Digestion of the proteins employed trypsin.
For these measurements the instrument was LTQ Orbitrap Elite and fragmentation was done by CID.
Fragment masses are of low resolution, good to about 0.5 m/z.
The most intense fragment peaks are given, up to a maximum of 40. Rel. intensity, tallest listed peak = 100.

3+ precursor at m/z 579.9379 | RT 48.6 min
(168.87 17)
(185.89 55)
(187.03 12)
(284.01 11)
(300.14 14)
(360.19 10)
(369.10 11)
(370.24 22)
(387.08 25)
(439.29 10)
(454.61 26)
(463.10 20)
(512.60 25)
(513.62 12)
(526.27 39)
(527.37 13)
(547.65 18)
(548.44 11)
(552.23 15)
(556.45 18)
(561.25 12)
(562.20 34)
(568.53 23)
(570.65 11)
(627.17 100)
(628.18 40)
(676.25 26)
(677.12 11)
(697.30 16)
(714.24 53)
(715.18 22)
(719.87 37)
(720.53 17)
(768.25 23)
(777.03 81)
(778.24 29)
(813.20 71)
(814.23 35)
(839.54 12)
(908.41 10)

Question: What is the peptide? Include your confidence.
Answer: ANNSGRNPNWTSYEK
Certainty: 99%

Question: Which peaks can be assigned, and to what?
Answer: 168.87 -> b2-NH3, 185.89 -> b2, 300.14 -> b3, 369.10 -> b4-H2O, 387.08 -> b4, 439.29 -> y3, 463.10 -> b9^2, 526.27 -> y4, 527.37 -> y4 iso1, 556.45 -> b10^2 or y14^3, 627.17 -> y5, 628.18 -> y5 iso1, 676.25 -> y11^2, 714.24 -> b7, 715.18 -> b7 iso1, 719.87 -> y12^2, 777.03 -> y13^2, 813.20 -> y6, 814.23 -> y6 iso1

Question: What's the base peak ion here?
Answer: m/z 627.17 is labelled y5, which refers to the last 5 residues (TSYEK), charge 1+.

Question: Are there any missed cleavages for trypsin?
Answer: 1, C-terminal to R6.